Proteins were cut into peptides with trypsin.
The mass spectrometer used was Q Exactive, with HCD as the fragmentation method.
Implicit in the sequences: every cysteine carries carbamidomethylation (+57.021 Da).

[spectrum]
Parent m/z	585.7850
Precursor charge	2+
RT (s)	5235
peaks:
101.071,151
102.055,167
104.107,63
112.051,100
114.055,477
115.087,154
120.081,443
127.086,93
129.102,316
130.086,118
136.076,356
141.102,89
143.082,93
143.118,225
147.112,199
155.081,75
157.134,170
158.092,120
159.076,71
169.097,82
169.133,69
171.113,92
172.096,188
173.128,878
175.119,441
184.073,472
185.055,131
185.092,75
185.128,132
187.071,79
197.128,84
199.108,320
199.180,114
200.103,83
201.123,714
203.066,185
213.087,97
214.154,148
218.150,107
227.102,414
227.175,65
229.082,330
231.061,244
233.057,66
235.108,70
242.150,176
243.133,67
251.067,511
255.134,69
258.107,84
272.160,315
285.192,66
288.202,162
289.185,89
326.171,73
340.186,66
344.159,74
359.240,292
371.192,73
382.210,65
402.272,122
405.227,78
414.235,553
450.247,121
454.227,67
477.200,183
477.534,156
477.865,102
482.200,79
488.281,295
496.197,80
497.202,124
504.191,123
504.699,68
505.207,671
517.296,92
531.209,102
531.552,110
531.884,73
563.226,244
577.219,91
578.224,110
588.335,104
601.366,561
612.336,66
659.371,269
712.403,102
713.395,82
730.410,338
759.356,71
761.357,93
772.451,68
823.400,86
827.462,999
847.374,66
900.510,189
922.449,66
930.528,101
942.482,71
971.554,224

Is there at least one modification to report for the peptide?
Yes, this peptide carries acetylation on the N-terminus.

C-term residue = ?
Residue: arginine (R).

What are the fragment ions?
175.119  y1
288.202  y2
359.240  y3
488.281  y4
601.366  y5
730.410  y6
827.462  y7
414.235  y7(2+)
942.482  y8
114.055  b1
229.082  b2
158.092  y1-NH3
712.403  y6-H2O
405.227  y7-H2O(2+)
340.186  internal PEL
102.055  immonium E

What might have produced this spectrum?
[Acetyl]-ADDPELEAIR (0.99)
Looks chimeric with: SLAAGLAADLAAK, charge 2, m/z 586.34; its peaks: y1 147.112, b2 201.123, y2 218.150, b3 272.160, y3 289.185, y4 402.272, y5 517.296, y6 588.335, y7 659.371, y8 772.451, y10 900.510, y11 971.554